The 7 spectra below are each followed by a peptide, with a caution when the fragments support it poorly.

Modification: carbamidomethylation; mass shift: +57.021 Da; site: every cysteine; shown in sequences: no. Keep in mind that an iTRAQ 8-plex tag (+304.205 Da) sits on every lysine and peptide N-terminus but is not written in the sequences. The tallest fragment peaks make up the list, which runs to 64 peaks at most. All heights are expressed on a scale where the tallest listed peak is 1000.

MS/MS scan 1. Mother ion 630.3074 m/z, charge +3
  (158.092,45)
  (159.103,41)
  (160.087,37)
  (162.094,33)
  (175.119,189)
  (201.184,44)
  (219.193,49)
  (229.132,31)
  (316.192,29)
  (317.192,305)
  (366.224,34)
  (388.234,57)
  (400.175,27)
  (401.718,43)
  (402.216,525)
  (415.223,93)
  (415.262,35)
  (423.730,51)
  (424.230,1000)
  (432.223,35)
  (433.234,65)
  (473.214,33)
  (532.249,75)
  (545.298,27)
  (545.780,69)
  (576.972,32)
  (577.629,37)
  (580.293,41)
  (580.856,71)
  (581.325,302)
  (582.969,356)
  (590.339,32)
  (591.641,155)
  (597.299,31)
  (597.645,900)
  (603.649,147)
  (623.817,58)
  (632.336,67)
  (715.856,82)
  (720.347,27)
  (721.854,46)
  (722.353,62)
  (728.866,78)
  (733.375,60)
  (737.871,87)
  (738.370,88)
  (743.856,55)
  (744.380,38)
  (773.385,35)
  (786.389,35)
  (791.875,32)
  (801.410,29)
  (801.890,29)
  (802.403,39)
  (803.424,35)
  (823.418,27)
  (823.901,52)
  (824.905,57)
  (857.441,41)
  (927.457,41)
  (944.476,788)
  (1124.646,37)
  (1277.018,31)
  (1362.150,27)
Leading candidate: TS(ph)RTDPNTSLDAAR
Confidence: 60%
Not ruled out: T(ph)SRTDPNTSLDAAR [30%]; TSRT(ph)DPNTSLDAAR [5%]
Positional isomers that this scan does not fully resolve.
Interpreted peaks (top candidate):
424.23: y8++
597.65: prec-H3PO4+++
944.48: y9
317.19: y3
175.12: y1
415.22: y8-H2O++
738.37: b11-H3PO4++ iso1
737.87: b11-H3PO4++
632.34: y6
733.38: y7
623.82: b9-H3PO4++
158.09: y1-NH3
159.10: y3++
927.46: b5-H2O
580.29: b8-H3PO4++
773.39: b12-H3PO4++
432.22: y4
473.21: b5++
229.13: y2-NH3
316.19: b3-H3PO4++
545.30: y5
720.35: b10-H2O++

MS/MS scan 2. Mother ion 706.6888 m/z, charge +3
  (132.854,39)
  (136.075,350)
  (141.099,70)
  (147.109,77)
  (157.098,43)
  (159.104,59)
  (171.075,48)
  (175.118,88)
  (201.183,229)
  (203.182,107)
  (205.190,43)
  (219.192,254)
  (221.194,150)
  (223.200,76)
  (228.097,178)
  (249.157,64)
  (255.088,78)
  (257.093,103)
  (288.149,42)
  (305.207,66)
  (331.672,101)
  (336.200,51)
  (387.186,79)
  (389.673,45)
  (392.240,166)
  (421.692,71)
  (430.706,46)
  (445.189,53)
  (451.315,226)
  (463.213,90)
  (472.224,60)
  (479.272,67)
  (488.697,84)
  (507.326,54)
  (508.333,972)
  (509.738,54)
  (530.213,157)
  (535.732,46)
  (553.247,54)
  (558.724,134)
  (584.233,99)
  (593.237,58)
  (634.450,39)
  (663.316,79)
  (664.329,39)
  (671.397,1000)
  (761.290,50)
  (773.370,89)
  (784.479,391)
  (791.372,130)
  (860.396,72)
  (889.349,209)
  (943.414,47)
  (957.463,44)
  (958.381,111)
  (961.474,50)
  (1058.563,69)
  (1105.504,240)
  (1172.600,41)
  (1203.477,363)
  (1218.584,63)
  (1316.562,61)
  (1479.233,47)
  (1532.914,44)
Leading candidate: SSS(ph)DQSTGSLLYGK
Confidence: 90%
Not ruled out: SS(ph)SDQSTGSLLYGK [5%]
Positional isomers that this scan does not fully resolve.
Interpreted peaks (top candidate):
671.40: y3
508.33: y2
784.48: y4
1203.48: b9-H2O
136.08: immonium Y
451.32: y1
889.35: b5
392.24: b1
791.37: b5-H3PO4
958.38: b6-H2O
663.32: b4-H3PO4
479.27: b2
305.21: tag ion
1316.56: b10-H2O
336.20: y3++
761.29: b4
664.33: b4-H3PO4 iso1

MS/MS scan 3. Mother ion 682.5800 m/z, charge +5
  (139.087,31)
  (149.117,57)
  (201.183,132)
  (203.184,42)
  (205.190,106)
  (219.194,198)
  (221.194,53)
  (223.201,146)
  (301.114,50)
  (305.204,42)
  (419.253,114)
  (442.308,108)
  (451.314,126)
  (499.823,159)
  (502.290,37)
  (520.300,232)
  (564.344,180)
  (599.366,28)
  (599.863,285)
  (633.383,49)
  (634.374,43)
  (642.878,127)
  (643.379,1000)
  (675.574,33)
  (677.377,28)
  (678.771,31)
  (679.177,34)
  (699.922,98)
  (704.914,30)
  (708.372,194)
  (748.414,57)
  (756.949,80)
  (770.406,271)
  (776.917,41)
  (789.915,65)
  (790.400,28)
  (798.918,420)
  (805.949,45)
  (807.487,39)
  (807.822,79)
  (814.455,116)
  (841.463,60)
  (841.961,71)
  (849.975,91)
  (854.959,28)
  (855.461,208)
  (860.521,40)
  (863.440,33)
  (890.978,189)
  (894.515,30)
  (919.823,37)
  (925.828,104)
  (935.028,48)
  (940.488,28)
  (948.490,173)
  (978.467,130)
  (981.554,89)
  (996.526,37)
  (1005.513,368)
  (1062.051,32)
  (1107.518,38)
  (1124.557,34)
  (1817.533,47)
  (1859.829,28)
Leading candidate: NTLDDDEKGLADNLSAEDKK via the M+1 peak
Confidence: 99%
Not ruled out: -
Interpreted peaks:
643.38: y6++
798.92: b9++
1005.51: b13++
599.86: y5++
770.41: b8++
520.30: b2
855.46: b10++
890.98: b11++
564.34: y4++
948.49: b12++
499.82: y3++
978.47: b6
451.31: y1
814.46: y9++
419.25: b1
442.31: y2++
925.83: y17+++
699.92: y7++
849.98: y10++
756.95: y8++
841.96: y10-NH3++ iso1
789.92: b9-H2O++
841.46: y10-NH3++
748.41: b4
301.11: internal ADN
633.38: b3
935.03: y12++
805.95: y9-NH3++
634.37: y6-H2O++
1107.52: b7
502.29: b2-H2O
863.44: b5
1062.05: b14++
678.77: prec-H2O^5
677.38: internal DEK
790.40: b9-NH3++

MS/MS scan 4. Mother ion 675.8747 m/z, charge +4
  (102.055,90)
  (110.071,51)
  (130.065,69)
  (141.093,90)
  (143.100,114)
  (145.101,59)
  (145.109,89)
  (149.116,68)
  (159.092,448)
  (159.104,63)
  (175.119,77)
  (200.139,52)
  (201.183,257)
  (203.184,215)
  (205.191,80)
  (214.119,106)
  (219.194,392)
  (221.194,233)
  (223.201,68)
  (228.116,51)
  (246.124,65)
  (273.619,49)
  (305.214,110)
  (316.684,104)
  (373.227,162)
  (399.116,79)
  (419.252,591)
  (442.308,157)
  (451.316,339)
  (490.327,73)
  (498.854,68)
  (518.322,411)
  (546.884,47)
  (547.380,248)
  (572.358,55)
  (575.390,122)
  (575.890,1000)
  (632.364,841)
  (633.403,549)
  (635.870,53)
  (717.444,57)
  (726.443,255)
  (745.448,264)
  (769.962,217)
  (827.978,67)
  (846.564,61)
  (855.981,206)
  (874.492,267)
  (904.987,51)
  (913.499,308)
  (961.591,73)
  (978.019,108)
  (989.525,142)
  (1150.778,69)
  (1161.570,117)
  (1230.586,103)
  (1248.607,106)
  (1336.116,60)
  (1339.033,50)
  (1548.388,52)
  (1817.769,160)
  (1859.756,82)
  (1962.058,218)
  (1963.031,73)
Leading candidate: NVNLEDGDSWDGPIKK via the M+1 peak
Confidence: 99%
Not ruled out: -
Interpreted peaks:
575.89: y5++
632.36: b3
419.25: b1
633.40: y6++
159.09: immonium W
518.32: b2
451.32: y1
913.50: y11++
874.49: b5
745.45: b4
726.44: y7++
547.38: y4++
769.96: y8++
855.98: y10++
442.31: y2++
989.53: b6
1161.57: b8
305.21: tag ion
978.02: y12++
214.12: internal VN
1248.61: b9
1230.59: b9-H2O
102.06: immonium E
490.33: a2
1150.78: y5
498.85: y3++
717.44: y7-H2O++
904.99: y11-NH3++

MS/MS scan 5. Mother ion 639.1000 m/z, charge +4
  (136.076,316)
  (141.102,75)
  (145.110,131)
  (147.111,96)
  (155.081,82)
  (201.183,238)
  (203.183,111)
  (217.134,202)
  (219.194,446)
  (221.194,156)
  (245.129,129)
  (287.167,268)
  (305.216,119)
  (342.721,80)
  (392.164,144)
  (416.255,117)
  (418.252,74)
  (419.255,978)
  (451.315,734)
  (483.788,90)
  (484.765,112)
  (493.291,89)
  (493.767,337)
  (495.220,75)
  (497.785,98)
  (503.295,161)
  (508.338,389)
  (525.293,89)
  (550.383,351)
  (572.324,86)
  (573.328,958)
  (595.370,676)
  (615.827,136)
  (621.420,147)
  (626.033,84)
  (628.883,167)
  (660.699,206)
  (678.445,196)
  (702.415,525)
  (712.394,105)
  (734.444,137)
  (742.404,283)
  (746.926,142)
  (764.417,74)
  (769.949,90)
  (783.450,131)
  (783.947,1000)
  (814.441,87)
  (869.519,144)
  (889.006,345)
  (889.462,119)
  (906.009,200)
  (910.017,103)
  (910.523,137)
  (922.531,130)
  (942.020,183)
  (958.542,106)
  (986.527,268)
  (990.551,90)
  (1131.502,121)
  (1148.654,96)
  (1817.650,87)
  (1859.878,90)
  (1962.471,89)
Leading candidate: NPGPPGKFYPFM(ox)SGK via the M+1 peak
Confidence: 90%
Not ruled out: -
Interpreted peaks:
783.95: b9++
419.26: b1
573.33: b3
451.32: y1
595.37: y3
702.42: b8++
508.34: y2
493.77: y6++
136.08: immonium Y
742.40: y4
986.53: y6
660.70: y12+++
217.13: internal PF-CO
906.01: b11++
942.02: y11++
628.88: b7++
392.16: internal PFM(ox)
734.44: internal PGKF
910.52: y11-CH4SO++ iso1
922.53: y6-CH4SO
245.13: internal PF
305.22: tag ion
484.77: y6-H2O++
958.54: y12-CH4SO++
910.02: y11-CH4SO++
990.55: y12++
155.08: internal PG

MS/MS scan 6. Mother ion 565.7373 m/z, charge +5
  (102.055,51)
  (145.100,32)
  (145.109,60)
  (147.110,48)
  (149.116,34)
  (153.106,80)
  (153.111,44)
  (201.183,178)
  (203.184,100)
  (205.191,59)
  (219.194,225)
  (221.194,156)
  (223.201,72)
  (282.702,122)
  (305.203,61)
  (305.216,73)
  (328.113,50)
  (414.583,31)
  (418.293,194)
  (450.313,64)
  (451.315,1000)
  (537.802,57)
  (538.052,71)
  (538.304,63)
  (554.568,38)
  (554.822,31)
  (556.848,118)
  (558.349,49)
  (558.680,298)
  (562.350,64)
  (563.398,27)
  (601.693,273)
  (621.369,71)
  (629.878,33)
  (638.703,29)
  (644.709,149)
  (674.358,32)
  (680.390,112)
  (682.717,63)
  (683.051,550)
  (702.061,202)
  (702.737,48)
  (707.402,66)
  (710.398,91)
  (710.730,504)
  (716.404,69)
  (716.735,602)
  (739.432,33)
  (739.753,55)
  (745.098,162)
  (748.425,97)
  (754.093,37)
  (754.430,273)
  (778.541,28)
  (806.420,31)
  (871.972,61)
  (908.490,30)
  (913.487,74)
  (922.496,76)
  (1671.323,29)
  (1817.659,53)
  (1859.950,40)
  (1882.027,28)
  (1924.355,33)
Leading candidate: LFDKEKEEDTLIK
Confidence: 99%
Not ruled out: -
Interpreted peaks:
451.32: y1
716.74: b10+++
683.05: b9+++
558.68: b6+++
754.43: b11+++
601.69: b7+++
418.29: b1
644.71: b8+++
282.70: y2++
556.85: b4++
680.39: b3
305.22: tag ion
621.37: b5++
562.35: internal KE
102.06: immonium E
806.42: internal KEED
778.54: y4

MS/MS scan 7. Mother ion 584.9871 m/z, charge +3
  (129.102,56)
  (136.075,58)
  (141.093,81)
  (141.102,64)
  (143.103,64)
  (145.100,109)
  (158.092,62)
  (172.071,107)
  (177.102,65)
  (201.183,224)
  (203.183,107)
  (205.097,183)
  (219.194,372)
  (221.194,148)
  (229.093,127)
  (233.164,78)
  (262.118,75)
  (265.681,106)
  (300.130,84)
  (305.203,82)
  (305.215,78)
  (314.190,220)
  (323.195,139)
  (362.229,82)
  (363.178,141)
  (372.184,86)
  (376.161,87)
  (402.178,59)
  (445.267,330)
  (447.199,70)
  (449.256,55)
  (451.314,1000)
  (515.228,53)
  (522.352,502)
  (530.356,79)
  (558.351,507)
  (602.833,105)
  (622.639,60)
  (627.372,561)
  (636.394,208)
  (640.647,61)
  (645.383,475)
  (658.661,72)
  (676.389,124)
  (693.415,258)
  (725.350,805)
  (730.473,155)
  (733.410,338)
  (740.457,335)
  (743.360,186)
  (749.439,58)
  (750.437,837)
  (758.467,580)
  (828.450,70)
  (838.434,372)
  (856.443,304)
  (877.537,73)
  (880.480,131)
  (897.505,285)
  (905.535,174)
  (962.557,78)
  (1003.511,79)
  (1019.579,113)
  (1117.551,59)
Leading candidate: GT(ph)ISLFGGNAK
Confidence: 99%
Not ruled out: -
Interpreted peaks:
451.31: y1
750.44: y5
725.35: b4-H2O
758.47: b5-H3PO4
558.35: b3-H3PO4
522.35: y2
645.38: b4-H3PO4
838.43: b5-H2O
733.41: y5-NH3
445.27: b2-H3PO4
856.44: b5
897.51: y6
693.42: y4
636.39: y3
743.36: b4
205.10: internal FG
905.54: b6-H3PO4
880.48: y6-NH3
229.09: internal GGN
676.39: y4-NH3
1019.58: b8-H3PO4
172.07: internal GN
376.16: internal FGGN
300.13: internal GGNA
362.23: b1
1003.51: b6
305.22: tag ion
962.56: b7-H3PO4
262.12: internal FGG
828.45: a5
177.10: internal FG-CO
1117.55: b8
449.26: y6++

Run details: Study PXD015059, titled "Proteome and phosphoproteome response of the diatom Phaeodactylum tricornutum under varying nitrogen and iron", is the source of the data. Origin (species): Phaeodactylum tricornutum. Note that the instrument was LTQ Orbitrap Velos.